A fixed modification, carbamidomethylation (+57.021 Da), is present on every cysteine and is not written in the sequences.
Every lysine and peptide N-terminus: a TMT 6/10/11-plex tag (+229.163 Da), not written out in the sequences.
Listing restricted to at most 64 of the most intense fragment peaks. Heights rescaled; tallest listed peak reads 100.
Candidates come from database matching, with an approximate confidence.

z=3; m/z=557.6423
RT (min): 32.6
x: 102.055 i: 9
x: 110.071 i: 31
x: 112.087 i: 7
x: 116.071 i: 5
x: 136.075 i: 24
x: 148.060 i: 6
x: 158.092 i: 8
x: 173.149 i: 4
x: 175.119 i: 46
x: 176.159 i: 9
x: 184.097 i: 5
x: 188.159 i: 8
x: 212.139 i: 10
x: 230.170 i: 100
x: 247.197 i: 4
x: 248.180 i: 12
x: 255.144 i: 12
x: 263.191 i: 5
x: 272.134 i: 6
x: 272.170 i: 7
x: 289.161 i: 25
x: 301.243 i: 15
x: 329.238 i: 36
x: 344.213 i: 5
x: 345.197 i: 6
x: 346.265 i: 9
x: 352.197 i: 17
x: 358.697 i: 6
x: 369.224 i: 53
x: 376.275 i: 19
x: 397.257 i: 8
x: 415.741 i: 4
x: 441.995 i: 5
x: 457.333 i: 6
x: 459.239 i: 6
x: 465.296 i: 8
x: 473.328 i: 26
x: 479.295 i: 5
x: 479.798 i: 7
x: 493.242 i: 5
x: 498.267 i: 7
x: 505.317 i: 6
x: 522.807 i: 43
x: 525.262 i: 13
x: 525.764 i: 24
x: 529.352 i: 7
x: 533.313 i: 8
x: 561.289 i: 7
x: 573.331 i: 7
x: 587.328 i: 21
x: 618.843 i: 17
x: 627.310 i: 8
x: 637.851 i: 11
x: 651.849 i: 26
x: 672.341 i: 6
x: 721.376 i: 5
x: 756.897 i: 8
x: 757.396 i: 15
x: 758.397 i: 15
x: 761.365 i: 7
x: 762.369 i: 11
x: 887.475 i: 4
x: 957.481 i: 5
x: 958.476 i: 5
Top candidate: VKGGEDEEPPR, 99%
Chemical formula: C66[13C]8H121N17[15N]2O24 | Calculated monoisotopic mass: 1669.9041 Da | Cleavages seen: 7 of 10 | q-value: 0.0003 | Source protein: Pseudouridylate synthase 1 homolog (Pus1, Q9WU56) | Measured neutral mass: 1669.905 Da
Fragment matches:
  102.055 E immonium
  112.087 R-NH3 immonium
  158.092 y1-NH3
  175.119 y1
  230.170 cleaved tag
  255.144 y2-NH3
  272.170 y2
  301.243 a1
  329.238 b1
  352.197 y3-NH3
  369.224 y3
  465.296 b5++
  498.267 y4
  522.807 b6++
  587.328 b7++
  627.310 y5
  651.849 b8++

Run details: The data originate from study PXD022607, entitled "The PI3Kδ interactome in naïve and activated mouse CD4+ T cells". organism=Mus musculus. Experimental condition: material: CD4+ T cell blasts; extract: streptavidin affinity purification; mixed: p110δ-AviTag vs control pull-down, unstimulated vs TCR-stimulated. Digestion protease: trypsin. Fragmentation by HCD; spectra measured on Q Exactive Plus.